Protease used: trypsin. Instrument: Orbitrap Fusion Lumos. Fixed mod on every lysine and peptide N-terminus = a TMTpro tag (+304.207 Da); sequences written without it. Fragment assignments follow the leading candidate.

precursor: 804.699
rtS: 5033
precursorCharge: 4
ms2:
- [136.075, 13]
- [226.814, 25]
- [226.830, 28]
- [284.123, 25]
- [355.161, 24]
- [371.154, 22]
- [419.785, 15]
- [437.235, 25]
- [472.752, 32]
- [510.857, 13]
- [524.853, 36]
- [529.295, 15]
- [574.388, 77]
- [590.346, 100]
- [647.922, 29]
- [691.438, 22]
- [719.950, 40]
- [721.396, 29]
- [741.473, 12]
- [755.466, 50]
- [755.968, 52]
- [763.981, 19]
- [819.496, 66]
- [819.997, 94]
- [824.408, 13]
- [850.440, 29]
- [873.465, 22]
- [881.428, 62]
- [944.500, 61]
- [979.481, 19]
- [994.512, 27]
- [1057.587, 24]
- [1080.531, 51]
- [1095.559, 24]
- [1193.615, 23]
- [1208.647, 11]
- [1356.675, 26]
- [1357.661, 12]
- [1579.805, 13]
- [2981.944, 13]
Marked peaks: [(824.408, "y7"), (881.428, "y8"), (994.512, "y9"), (1095.559, "y10"), (1208.647, "y11"), (419.785, "b2++"), (524.853, "b4++"), (574.388, "b5++"), (647.922, "b6++"), (691.438, "b7++"), (719.950, "b8++"), (755.466, "b9++"), (819.496, "b10++"), (371.154, "PSGE internal"), (136.075, "imm Y"), (755.968, "b9++ 13C"), (819.997, "b10++ 13C")]
Top hit: TKPIVFSGAQPSGELTIGNYMGALR (99%)
Monoisotopic mass: 3214.7669 Da
Explained intensity: 51%
Cleavages seen: 13 of 24
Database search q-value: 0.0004
Stretches of unproven order: T1-K2, P3-I4, P11-E14, N19-R25
Another precursor seems to contribute: DVAPGEAIYITEEGQLFTR/3 at m/z 805.09, with b3 590.346, y6 721.396, y7 850.440, b6 873.465, b7 944.500, y8 979.481, b8 1057.587, y9 1080.531, y10 1193.615, y11 1356.675